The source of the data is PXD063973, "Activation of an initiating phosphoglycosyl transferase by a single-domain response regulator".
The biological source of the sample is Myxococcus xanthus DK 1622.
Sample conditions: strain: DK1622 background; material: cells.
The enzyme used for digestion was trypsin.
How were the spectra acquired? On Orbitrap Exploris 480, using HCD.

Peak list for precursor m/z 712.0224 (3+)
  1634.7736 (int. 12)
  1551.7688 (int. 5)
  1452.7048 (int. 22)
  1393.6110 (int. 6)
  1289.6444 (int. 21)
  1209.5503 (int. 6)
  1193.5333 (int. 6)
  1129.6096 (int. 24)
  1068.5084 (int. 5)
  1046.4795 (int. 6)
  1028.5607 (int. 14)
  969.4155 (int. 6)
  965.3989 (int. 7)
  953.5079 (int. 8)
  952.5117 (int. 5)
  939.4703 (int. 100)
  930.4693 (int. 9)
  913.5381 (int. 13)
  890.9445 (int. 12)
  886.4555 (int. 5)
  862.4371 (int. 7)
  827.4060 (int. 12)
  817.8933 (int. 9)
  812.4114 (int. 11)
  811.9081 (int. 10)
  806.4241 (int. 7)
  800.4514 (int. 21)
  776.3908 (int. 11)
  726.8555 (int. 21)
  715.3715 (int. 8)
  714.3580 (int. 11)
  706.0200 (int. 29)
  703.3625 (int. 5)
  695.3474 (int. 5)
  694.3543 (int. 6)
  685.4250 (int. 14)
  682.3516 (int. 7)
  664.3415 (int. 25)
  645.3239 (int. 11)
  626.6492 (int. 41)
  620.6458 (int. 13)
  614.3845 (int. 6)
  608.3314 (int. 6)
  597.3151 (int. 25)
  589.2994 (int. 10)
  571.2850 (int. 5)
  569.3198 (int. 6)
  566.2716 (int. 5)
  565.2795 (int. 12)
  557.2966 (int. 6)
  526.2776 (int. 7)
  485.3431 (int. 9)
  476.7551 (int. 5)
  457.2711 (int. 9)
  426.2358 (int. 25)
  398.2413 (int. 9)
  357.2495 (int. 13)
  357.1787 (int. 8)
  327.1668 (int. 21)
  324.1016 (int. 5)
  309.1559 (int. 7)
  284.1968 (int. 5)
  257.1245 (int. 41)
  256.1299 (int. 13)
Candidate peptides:
- QQPGTAVYC[Carbamidomethyl]TDLDAEKLPK	0.99
Elemental formula: C92H148N24O32S
Calculated monoisotopic mass: 2133.0412 Da
Share of listed intensity explained: 71%
Bonds covered: 15 of 18
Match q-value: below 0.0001
Neutral mass: 2133.045 Da
Residues whose order the peaks leave open: L17-K19
Explained peaks:
ion	m/z
int PGT	256.1299
b2	257.1245
int YC[Carbamidomethyl]	324.1016
int PGTA	327.1668
y3	357.2495
int PGTAV	426.2358
y8(2+)	457.2711
y4	485.3431
int PGTAVY	589.2994
y5	614.3845
y17(3+)	626.6492
y11(2+)	645.3239
b7-18	664.3415
b7	682.3516
y6	685.4250
precursor-18(3+)	706.0200
y12(2+)	726.8555
y13(2+)	776.3908
y7	800.4514
y14(2+)	811.9081
y14(2+) M+1	812.4114
b8-18	827.4060
y15(2+)	862.4371
y16(2+)	890.9445
y8	913.5381
y17-18(2+)	930.4693
y17(2+)	939.4703
y9	1028.5607
y10	1129.6096
y11	1289.6444
y12	1452.7048
y13	1551.7688